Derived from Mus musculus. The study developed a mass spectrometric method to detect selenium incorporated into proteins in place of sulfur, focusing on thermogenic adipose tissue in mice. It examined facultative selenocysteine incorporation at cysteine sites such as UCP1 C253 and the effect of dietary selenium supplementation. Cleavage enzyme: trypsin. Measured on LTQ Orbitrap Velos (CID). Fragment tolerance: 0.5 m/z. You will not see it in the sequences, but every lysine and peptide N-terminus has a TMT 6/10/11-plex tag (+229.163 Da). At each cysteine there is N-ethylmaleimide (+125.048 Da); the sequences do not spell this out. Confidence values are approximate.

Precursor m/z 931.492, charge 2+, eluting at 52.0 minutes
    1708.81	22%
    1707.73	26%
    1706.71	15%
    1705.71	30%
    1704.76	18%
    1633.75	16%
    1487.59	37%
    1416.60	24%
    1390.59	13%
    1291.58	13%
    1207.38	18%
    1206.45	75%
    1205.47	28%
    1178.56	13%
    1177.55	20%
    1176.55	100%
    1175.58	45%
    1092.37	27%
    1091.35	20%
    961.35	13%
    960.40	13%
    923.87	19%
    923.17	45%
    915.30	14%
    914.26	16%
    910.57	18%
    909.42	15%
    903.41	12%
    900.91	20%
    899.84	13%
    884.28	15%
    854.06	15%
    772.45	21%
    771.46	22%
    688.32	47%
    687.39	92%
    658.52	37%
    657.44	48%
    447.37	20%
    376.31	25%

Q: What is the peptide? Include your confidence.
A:
- GGNNDSWMNPLAK: almost certain

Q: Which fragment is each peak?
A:
376.31 y_1 +K
447.37 y_2 +A
657.44 y_4 +PL
771.46 y_5 +N
1175.58 y_8 +SWM
687.39 b_5
960.40 b_7 +SW
1091.35 b_8 +M
1205.47 b_9 +N
688.32 b_5+i

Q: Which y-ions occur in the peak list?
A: y1, y2, y4, y5 and y8.

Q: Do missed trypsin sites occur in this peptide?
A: It has none.

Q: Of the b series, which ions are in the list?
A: b5, b7, b8 and b9.

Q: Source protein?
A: Trinucleotide repeat-containing gene 6B protein (Tnrc6b, Q8BKI2), residues 1086 to 1098.